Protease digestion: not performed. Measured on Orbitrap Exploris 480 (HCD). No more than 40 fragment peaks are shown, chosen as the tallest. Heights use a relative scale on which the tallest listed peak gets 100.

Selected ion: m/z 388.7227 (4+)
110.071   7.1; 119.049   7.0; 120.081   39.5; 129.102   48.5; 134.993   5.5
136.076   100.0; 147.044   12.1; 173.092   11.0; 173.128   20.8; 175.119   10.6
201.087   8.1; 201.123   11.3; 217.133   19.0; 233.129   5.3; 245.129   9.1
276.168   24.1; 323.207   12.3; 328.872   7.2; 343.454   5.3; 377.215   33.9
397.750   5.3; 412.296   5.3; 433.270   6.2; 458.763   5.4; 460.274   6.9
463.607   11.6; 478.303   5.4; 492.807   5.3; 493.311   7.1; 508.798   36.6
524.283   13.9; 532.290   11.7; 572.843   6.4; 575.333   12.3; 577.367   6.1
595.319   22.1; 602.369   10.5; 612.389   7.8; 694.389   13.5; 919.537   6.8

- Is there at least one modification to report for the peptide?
  None.

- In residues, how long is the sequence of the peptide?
  Its length is 13 residues.

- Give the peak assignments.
  175.119  y1+
276.168  y2+
377.215  y3+
524.283  y4+
595.319  y5+
694.389  y6+
919.537  y8+
460.274  y8++
508.798  y9++
572.843  y10++
463.607  y12+++
233.129  a2+
217.133  internal-PF-CO
245.129  internal-PF
323.207  internal-KPP
493.311  internal-PPKVA
120.081  F immonium
136.076  Y immonium

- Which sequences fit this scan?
  1) YPFKPPKVAFTTR, 99%

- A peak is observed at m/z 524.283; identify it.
  Peak m/z 524.283 -> y4+: the last 4 residues (FTTR), charge 1+.

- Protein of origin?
  Ubiquitin-conjugating enzyme E2 D2 (UBE2D2, P62837, Homo sapiens), residues 60 to 72 (shared; other genes: 1).

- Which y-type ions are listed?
  y1, y2, y3, y4, y5, y6, y8, y9, y10 and y12.

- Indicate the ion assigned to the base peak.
  m/z 136.076 is Y immonium: the immonium ion of tyrosine.